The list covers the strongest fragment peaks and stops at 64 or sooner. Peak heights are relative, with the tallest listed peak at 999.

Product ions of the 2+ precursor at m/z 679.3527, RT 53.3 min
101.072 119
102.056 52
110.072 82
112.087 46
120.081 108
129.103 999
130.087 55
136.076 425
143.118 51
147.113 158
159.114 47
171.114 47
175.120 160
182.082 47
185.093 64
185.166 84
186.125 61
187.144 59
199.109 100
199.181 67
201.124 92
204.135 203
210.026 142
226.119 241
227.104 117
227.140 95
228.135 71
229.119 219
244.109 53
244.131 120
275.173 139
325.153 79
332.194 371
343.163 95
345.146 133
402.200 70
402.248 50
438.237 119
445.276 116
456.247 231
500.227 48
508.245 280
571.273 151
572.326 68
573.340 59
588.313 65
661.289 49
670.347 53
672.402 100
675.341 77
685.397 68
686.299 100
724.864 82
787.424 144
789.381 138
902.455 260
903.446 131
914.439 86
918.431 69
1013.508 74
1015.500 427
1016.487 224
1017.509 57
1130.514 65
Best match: [Acetyl]-GDKLDDVQIGAGK
Certainty: 0.99
Competing matches: none in contention
Mods: acetylation on the N-terminus
Theoretical neutral mass: 1356.6885 Da
Precursor mass error: +1.7 ppm
Intensity explained: 43%
Bond coverage: 11 of 12
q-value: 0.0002
From protein: Uncharacterized protein (AXG93_3102s1480, A0A176W9S1)
Neutral mass: 1356.691 Da
Stretches of unproven order: G1-D2
Explained peaks: imm Q (101.072), y1-H2O (129.103), y1-NH3 (130.087), y1 (147.113), y2-H2O (186.125), y2 (204.135), y3 (275.173), b3-H2O (325.153), y4 (332.194), b3 (343.163), b4-H2O (438.237), y5 (445.276), b4 (456.247), b5 (571.273), y11^2 (572.326), y6 (573.340), p-H2O^2 (670.347), y7 (672.402), b6 (686.299), y8 (787.424), y9 (902.455)

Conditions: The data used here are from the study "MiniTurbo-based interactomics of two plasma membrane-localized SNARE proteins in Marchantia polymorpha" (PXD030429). The sample was obtained from Marchantia polymorpha. Proteins were digested with trypsin. These are HCD spectra acquired on Q Exactive.